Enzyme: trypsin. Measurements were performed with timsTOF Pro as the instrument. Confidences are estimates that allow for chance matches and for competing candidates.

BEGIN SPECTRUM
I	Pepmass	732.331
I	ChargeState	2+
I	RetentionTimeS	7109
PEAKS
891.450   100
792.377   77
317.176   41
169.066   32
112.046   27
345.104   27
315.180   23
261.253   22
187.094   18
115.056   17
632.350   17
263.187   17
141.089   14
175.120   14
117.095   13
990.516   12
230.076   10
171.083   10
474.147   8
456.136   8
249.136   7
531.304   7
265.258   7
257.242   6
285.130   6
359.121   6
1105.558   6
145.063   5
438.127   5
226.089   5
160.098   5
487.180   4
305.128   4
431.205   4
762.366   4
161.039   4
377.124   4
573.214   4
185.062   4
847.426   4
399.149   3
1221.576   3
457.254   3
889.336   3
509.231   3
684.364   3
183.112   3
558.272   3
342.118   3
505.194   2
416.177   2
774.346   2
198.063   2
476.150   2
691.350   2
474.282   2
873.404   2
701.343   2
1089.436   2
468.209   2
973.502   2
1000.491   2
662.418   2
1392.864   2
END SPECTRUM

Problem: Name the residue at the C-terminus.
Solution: R = arginine.

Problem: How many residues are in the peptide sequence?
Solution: A total of 13 residues.

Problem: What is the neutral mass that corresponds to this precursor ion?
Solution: With 1.00728 as the proton mass, (m/z − 1.00728) × 2 = 1462.647 Da.

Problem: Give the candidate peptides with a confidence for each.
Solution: [Acetyl]-SGGDDVVC[Carbamidomethyl]TGWLR
P(correct): 0.99

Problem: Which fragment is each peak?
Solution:
175.120 y1
230.076 int(GGD)
345.104 int(GGDD)
359.121 b4
456.136 b5-H2O
457.254 y3-NH3
474.147 b5
474.282 y3
531.304 y4
573.214 b6
632.350 y5
792.377 y6
891.450 y7
973.502 y8-NH3
990.516 y8
1105.558 y9

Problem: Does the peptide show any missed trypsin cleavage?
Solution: None were missed.